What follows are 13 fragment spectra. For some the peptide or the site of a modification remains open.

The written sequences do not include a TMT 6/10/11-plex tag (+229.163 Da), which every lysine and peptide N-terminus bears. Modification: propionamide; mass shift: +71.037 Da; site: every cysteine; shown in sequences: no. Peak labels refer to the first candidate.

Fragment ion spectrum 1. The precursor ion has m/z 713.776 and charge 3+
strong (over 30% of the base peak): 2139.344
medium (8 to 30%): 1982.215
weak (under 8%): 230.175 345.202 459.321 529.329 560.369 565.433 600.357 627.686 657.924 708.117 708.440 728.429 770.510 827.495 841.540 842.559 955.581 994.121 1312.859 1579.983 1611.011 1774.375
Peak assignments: 560.369 y3, 459.321 y4^2, 1312.859 y8, 770.510 y11^2, 1611.011 y12, 841.540 y13^2, 345.202 b1, 529.329 b3, 600.357 b4, 728.429 b6, 827.495 b7, 1579.983 b12, 708.117 precursor-NH3^3, 2139.344 precursor, 230.175 intact tag
Best hit: DLAAGAVPANLKPSK
Confidence: 90%
Matched intensity: 86%
Backbone bonds with an ion: 8 of 14
From protein: Microtubule-associated protein 1A (Map1a, Q9QYR6)
Location: 298-312

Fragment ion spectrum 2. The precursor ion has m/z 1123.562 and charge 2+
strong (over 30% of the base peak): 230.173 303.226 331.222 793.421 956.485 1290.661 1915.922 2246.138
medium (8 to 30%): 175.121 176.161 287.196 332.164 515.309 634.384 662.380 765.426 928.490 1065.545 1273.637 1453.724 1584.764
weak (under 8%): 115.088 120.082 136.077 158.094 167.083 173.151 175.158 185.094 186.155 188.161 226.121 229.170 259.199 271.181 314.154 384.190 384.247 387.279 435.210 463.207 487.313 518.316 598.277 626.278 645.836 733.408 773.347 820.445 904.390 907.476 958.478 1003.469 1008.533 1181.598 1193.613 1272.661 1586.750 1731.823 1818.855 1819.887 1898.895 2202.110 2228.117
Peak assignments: 175.121 y1, 387.279 y3, 518.316 y4, 733.408 y6, 820.445 y7, 907.476 y8, 1008.533 y9, 1065.545 y10, 1193.613 y11, 1290.661 y12, 645.836 y12^2, 1453.724 y13, 1584.764 y14, 1731.823 y15, 1818.855 y16, 1915.922 y17, 958.478 y17^2, 331.222 b1, 515.309 b3, 662.380 b4, 793.421 b5, 956.485 b6, 1181.598 b8, 158.094 y1-NH3, 271.181 y2-NH3, 1272.661 y12-H2O, 1273.637 y12-NH3, 1898.895 y17-NH3, 303.226 a1, 487.313 a3, 634.384 a4, 765.426 a5, 928.490 a6, 2246.138 precursor, 167.083 internal-PS-H2O, 185.094 internal-PS, 226.121 internal-PQ, 314.154 internal-PSF-H2O, 332.164 internal-PSF, 384.190 internal-PQGT, 463.207 internal-PSFM, 120.082 imm(F), 136.077 imm(Y), 230.173 intact tag
Best hit: TPSFMYPQGTSSSQMVLR
Confidence: 99%
Matched intensity: 88%
Backbone bonds with an ion: 15 of 17
From protein: Neurofascin (Nfasc, Q810U3)
Location: 243-260

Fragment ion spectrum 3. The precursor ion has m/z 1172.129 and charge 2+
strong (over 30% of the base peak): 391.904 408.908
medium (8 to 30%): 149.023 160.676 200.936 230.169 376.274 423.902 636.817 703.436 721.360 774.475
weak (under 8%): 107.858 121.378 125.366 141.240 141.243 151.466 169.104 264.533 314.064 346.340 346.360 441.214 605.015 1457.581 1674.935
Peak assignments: 376.274 y1, 703.436 y4, 774.475 y5, 721.360 b5, 230.169 intact tag
Best hit: AGFSETFLNEMIAPVMK
Confidence: 90%
Matched intensity: 19%
Backbone bonds with an ion: 4 of 16
From protein: Prenylcysteine oxidase 1 (Pcyox1, Q9CQF9)
Location: 206-222

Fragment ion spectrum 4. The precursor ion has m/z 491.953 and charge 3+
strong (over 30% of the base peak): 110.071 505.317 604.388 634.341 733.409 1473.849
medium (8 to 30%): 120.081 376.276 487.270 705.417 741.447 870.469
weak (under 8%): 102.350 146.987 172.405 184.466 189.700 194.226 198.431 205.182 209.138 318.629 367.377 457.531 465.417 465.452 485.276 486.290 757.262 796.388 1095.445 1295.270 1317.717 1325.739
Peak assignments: 376.276 y1, 505.317 y2, 604.388 y3, 741.447 y4, 487.270 b2, 634.341 b3, 733.409 b4, 870.469 b5, 485.276 b6^2, 705.417 a4, 1473.849 precursor, 110.071 imm(H), 120.081 imm(F)
Best hit: QEFVHVEK
Confidence: 99%
Matched intensity: 87%
Backbone bonds with an ion: 6 of 7
From protein: ArfGAP with dual PH domains 1 (Adap1, E9PY16)
Location: 116-123

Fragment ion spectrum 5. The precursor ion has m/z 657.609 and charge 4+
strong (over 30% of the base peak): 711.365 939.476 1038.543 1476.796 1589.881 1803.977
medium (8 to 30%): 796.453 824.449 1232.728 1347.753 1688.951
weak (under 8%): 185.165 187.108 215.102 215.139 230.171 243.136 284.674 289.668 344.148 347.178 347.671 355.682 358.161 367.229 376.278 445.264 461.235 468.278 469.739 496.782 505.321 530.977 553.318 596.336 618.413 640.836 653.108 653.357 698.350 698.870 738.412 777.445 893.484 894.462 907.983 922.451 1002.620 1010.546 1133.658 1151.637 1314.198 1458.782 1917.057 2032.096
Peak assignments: 376.278 y1, 505.321 y2, 1002.620 y6, 1133.658 y7, 1232.728 y8, 1347.753 y9, 1476.796 y10, 1589.881 y11, 1688.951 y12, 1803.977 y13, 1917.057 y14, 2032.096 y15, 367.229 b1, 468.278 b2, 596.336 b3, 711.365 b4, 824.449 b5, 939.476 b6, 1038.543 b7, 1151.637 b8, 640.836 b9^2, 698.350 b10^2, 1458.782 y10-H2O, 893.484 y13-H2O^2, 289.668 b3-H2O^2, 347.178 b4-H2O^2, 347.671 b4-NH3^2, 922.451 b6-NH3, 461.235 b6-H2O^2, 796.453 a5, 1010.546 a7, 653.108 precursor-H2O^4, 653.357 precursor-NH3^4, 187.108 internal-DV-CO, 215.102 internal-DV, 215.139 internal-IE-CO, 243.136 internal-IE, 344.148 internal-DID, 358.161 internal-IED, 230.171 intact tag
Best hit: HTQDIDVIEDVMLRDLEK
Confidence: 99%
Matched intensity: 95%
Backbone bonds with an ion: 14 of 17
From protein: Endonuclease domain-containing 1 protein (Endod1, Q8C522)
Location: 239-256

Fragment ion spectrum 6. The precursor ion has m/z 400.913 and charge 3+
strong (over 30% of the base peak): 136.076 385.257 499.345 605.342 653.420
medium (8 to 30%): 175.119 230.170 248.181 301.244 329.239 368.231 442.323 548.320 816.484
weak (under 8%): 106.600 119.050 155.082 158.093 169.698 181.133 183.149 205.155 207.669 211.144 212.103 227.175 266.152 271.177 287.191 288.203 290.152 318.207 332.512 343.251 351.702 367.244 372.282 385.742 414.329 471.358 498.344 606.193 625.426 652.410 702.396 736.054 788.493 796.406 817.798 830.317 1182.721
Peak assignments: 175.119 y1, 288.203 y2, 385.257 y3, 548.320 y4, 605.342 y5, 702.396 y6, 351.702 y6^2, 329.239 b1, 442.323 b2, 499.345 b3, 653.420 b5, 816.484 b6, 158.093 y1-NH3, 271.177 y2-NH3, 367.244 y3-H2O, 368.231 y3-NH3, 266.152 y4-NH3^2, 301.244 a1, 414.329 a2, 625.426 a5, 788.493 a6, 155.082 internal-GP, 183.149 internal-PI-CO, 211.144 internal-PI, 212.103 internal-GPG, 136.076 imm(Y), 230.170 intact tag
Best hit: VIGPGYPIR
Confidence: 99%
Matched intensity: 91%
Backbone bonds with an ion: 8 of 8
From protein: Myelin-oligodendrocyte glycoprotein (Mog, Q61885)
Location: 33-41

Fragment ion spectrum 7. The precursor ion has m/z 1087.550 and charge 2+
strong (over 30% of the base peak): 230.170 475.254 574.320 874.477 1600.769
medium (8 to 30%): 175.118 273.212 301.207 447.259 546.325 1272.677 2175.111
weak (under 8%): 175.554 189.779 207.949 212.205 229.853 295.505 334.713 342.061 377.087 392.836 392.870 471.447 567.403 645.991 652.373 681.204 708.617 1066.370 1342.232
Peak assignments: 175.118 y1, 874.477 y8, 1600.769 y15, 301.207 b1, 475.254 b2, 574.320 b3, 273.212 a1, 447.259 a2, 546.325 a3, 230.170 intact tag
Best hit: ACVPGCPATEPSPASFLR
Confidence: 90%
Matched intensity: 75%
Backbone bonds with an ion: 5 of 17
From protein: Myotubularin-related protein 5 (Sbf1, Q6ZPE2)
Location: 1369-1386

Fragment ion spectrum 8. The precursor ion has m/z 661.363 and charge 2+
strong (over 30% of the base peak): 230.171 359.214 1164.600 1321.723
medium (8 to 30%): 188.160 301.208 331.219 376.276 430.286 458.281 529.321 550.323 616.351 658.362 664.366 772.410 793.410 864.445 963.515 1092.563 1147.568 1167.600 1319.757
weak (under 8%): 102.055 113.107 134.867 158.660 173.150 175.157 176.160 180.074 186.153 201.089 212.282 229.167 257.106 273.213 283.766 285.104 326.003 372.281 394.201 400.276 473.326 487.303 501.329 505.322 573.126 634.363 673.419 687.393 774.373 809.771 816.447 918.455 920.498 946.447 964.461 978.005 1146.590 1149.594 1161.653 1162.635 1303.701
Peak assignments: 376.276 y1, 550.323 y2, 664.366 y3, 793.410 y4, 864.445 y5, 963.515 y6, 359.214 b1, 458.281 b2, 529.321 b3, 658.362 b4, 772.410 b5, 946.447 b6, 331.219 a1, 430.286 a2, 501.329 a3, 918.455 a6, 1321.723 precursor, 102.055 imm(E), 230.171 intact tag
Best hit: EVAENCK
Confidence: 99%
Matched intensity: 58%
Backbone bonds with an ion: 6 of 6
From protein: Isocitrate dehydrogenase [NAD] subunit alpha, mitochondrial (Idh3a, Q9D6R2)
Location: 217-223

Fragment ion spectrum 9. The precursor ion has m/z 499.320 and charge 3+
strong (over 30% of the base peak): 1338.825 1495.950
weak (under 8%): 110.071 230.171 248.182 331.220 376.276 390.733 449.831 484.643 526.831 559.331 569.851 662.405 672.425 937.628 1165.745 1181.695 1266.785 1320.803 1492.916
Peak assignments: 376.276 y1, 937.628 y4, 526.831 y5^2, 1165.745 y6, 331.220 b1, 559.331 b3, 1495.950 precursor, 230.171 intact tag
Best hit: TLDGFKK
Confidence: 90%
Matched intensity: 62%
Backbone bonds with an ion: 4 of 6
From protein: Protein disulfide-isomerase (P4hb, P09103)
Location: 464-470

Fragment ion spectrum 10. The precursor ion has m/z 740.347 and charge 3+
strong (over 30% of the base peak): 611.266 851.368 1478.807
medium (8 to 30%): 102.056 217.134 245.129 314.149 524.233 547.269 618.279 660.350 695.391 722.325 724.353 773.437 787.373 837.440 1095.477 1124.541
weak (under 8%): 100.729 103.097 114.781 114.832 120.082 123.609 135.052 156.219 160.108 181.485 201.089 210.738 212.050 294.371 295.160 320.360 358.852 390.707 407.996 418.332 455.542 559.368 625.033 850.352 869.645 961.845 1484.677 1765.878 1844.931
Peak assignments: 524.233 y4, 611.266 y5, 724.353 y6, 837.440 y7, 1124.541 y10, 722.325 b4, 851.368 b5, 1095.477 b7, 547.269 y5-CH4SO, 660.350 y6-CH4SO, 773.437 y7-CH4SO, 787.373 b5-CH4SO, 102.056 imm(E), 120.082 imm(F)
Best hit: M(ox)EDTEPFSAELLSAMM(ox)R
Confidence: 50%
Alternatives: M(ox)EDTEPFSAELLSAM(ox)MR, 40%
From protein: Guanine nucleotide-binding protein G(o) subunit alpha (Gnao1, P18872)
Location: 114-130

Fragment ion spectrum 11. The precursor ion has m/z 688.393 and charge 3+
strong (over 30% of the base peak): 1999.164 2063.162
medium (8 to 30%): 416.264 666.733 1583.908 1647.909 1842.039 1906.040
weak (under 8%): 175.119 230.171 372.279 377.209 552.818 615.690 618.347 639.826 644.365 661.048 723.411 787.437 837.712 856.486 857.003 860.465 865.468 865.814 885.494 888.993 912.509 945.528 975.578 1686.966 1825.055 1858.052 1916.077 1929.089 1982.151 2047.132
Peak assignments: 175.119 y1, 416.264 y4, 975.578 y7, 552.818 y8^2, 723.411 y11^2, 787.437 y12^2, 1686.966 y13, 377.209 b1, 618.347 b3, 1647.909 b10, 1583.908 b10-CH4SO, 1825.055 b13-CH4SO, 2063.162 precursor, 230.171 intact tag
Best hit: M(ox)LQLVEESKDAGIR
Confidence: 90%
Matched intensity: 43%
Backbone bonds with an ion: 7 of 13
From protein: Synaptosomal-associated protein 25 (Snap25, P60879)
Location: 32-45

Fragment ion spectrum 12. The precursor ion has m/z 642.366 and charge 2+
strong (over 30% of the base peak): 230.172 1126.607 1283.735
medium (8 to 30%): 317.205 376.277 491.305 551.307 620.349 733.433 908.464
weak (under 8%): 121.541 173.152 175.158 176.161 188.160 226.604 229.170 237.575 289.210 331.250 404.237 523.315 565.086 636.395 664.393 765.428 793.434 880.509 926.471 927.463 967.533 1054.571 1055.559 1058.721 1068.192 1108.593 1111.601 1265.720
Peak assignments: 376.277 y1, 491.305 y2, 620.349 y3, 733.433 y4, 880.509 y5, 967.533 y6, 317.205 b1, 404.237 b2, 551.307 b3, 664.393 b4, 793.434 b5, 908.464 b6, 289.210 a1, 523.315 a3, 636.395 a4, 1283.735 precursor, 230.172 intact tag
Best hit: SSFLEDK
Confidence: 99%
Matched intensity: 66%
Backbone bonds with an ion: 6 of 6
From protein: Microtubule-associated protein 1A (Map1a, Q9QYR6)
Location: 1561-1567

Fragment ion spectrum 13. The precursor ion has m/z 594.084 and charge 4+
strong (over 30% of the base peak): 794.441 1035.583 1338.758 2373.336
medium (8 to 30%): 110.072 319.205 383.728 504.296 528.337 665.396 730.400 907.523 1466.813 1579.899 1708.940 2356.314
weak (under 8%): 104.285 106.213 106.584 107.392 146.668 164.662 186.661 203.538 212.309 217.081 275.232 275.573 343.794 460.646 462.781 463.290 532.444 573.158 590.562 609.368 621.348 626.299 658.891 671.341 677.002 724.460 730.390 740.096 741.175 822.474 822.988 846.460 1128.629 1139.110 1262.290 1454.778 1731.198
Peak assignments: 730.400 y6, 1338.758 y12, 1466.813 y13, 1579.899 y14, 1708.940 y15, 528.337 b4, 665.396 b5, 794.441 b6, 907.523 b7, 1035.583 b8, 822.474 b14^2, 846.460 y15-NH3^2, 2373.336 precursor, 609.368 internal-PLAIVD, 110.072 imm(H)
Best hit: VAAGHELQPLAIVDQRPSSR
Confidence: 90%
Matched intensity: 72%
Backbone bonds with an ion: 6 of 19
From protein: Gap junction alpha-1 protein (Gja1, P23242)
Location: 347-366

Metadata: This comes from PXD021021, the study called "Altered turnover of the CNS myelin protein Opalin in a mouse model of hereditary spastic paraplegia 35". Taxon: Mus musculus. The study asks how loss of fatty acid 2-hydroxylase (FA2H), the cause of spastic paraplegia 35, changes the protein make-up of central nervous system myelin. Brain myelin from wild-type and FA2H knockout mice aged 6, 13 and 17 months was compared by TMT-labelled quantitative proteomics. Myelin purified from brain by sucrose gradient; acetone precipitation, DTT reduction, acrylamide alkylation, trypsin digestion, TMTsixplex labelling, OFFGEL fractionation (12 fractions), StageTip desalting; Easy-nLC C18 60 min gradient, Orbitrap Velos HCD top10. Proteins were proteolysed with trypsin. Which instrument? LTQ Orbitrap Velos. Note that fragments of known charge are reported as if singly charged.